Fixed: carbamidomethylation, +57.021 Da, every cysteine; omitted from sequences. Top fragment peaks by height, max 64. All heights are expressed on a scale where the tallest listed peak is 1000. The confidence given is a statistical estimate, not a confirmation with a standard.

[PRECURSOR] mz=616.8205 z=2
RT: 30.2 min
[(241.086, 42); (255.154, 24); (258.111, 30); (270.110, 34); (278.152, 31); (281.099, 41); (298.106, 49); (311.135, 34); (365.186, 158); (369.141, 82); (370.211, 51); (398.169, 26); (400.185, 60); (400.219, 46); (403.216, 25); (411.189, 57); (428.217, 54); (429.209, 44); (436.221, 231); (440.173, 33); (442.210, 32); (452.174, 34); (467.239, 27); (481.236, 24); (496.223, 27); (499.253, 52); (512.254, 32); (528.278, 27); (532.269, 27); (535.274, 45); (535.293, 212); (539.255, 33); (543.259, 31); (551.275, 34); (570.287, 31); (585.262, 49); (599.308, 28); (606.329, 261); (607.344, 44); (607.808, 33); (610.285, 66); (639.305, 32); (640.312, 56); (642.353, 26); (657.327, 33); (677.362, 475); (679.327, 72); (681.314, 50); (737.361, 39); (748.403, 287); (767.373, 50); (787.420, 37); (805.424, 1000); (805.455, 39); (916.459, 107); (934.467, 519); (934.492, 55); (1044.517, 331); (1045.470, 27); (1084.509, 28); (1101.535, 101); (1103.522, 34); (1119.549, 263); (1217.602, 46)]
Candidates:
1) LGQEGAAAVASMK: confident
Molecular formula: C51H89N15O18S
Calculated mass: 1231.6231 Da
Precursor error: +2.7 ppm
Explained intensity: 73%
Backbone bonds with an ion: 10 of 12
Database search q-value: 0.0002
Precursor neutral mass: 1231.626 Da
Residues the ladder does not order: G2-Q3, M12-K13
Ion assignments:
[(241.086, 42) [unknown]; (255.154, 24) [unknown]; (258.111, 30) [int(QE)]; (270.110, 34) [unknown]; (278.152, 31) [y2+]; (281.099, 41) [unknown]; (298.106, 49) [unknown]; (311.135, 34) [unknown]; (365.186, 158) [y3+]; (369.141, 82) [unknown]; (370.211, 51) [unknown]; (398.169, 26) [unknown]; (400.185, 60) [unknown]; (400.219, 46) [a4+]; (403.216, 25) [y9++]; (411.189, 57) [b4-NH3+]; (428.217, 54) [b4+]; (429.209, 44) [unknown]; (436.221, 231) [y4+]; (440.173, 33) [unknown]; (442.210, 32) [unknown]; (452.174, 34) [unknown]; (467.239, 27) [unknown]; (481.236, 24) [unknown]; (496.223, 27) [unknown]; (499.253, 52) [unknown]; (512.254, 32) [unknown]; (528.278, 27) [unknown]; (532.269, 27) [unknown]; (535.274, 45) [unknown]; (535.293, 212) [y5+]; (539.255, 33) [unknown]; (543.259, 31) [unknown]; (551.275, 34) [y12-H2O++]; (570.287, 31) [unknown]; (585.262, 49) [unknown]; (599.308, 28) [unknown]; (606.329, 261) [y6+]; (607.344, 44) [unknown]; (607.808, 33) [precursor-H2O++]; (610.285, 66) [b7-NH3+]; (639.305, 32) [unknown]; (640.312, 56) [unknown]; (642.353, 26) [unknown]; (657.327, 33) [unknown]; (677.362, 475) [y7+]; (679.327, 72) [unknown]; (681.314, 50) [unknown]; (737.361, 39) [unknown]; (748.403, 287) [y8+]; (767.373, 50) [unknown]; (787.420, 37) [y9-H2O+]; (805.424, 1000) [y9+]; (805.455, 39) [unknown]; (916.459, 107) [y10-H2O+]; (934.467, 519) [y10+]; (934.492, 55) [unknown]; (1044.517, 331) [y11-H2O+]; (1045.470, 27) [unknown]; (1084.509, 28) [unknown]; (1101.535, 101) [y12-H2O+]; (1103.522, 34) [unknown]; (1119.549, 263) [y12+]; (1217.602, 46) [unknown]]

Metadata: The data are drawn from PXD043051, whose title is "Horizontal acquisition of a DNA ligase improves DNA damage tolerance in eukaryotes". The sample was taken from Adineta vaga. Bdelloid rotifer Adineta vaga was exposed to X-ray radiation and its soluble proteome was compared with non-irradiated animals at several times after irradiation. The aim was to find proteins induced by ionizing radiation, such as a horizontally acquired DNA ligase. Sample details: material: whole animal soluble protein extract. Digestion: trypsin. Which instrument? timsTOF Pro.